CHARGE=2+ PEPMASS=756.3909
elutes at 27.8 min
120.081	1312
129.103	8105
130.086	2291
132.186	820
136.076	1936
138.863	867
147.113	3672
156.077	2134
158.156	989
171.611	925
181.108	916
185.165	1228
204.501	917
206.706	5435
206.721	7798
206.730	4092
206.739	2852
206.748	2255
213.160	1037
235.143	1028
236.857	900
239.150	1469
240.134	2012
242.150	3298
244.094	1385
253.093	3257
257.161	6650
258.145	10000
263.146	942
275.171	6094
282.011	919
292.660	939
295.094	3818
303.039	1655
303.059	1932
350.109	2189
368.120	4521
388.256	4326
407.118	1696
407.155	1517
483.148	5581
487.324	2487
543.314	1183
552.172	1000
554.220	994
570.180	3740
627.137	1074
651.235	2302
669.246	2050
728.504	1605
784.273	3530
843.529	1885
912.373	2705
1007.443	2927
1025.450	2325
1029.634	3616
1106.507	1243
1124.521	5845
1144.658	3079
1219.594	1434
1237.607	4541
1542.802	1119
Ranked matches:
1. DDHDSVDKIVIQK [99%]
Calculated mass: 1510.7627 Da
Precursor mass error: +3.0 ppm
Bond coverage: 10 of 12
Precursor neutral mass: 1510.767 Da
Termini: one end was not made by the enzyme
Order taken from the database: D1-H3
Ion assignments:
mz,ion
129.103,y1-H2O
130.086,y1-NH3
147.113,y1
185.165,internal IV-CO
213.160,internal IV
242.150,internal IQ
253.093,internal DH
257.161,y2-H2O
258.145,y2-NH3
275.171,y2
350.109,b3-H2O
368.120,b3
388.256,y3
483.148,b4
487.324,y4
552.172,b5-H2O
570.180,b5
651.235,b6-H2O
669.246,b6
728.504,y6
784.273,b7
843.529,y7
912.373,b8
1007.443,b9-H2O
1025.450,b9
1029.634,y9
1106.507,b10-H2O
1124.521,b10
1144.658,y10
1219.594,b11-H2O
1237.607,b11

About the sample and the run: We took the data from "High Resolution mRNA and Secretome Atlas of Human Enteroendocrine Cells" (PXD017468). Sample organism: Homo sapiens. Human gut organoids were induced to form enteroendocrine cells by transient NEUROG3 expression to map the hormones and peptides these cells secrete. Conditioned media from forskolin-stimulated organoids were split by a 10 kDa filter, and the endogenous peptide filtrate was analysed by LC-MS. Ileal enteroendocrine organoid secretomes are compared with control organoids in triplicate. Experimental condition: material: organoid conditioned medium; treatment: forskolin; dose: 10 µM; time: 24 h secretion after 5 days differentiation; extract: 10 kDa filtrate, endogenous peptides. The digestion used trypsin. Note that the data were acquired on Q Exactive HF with HCD fragmentation.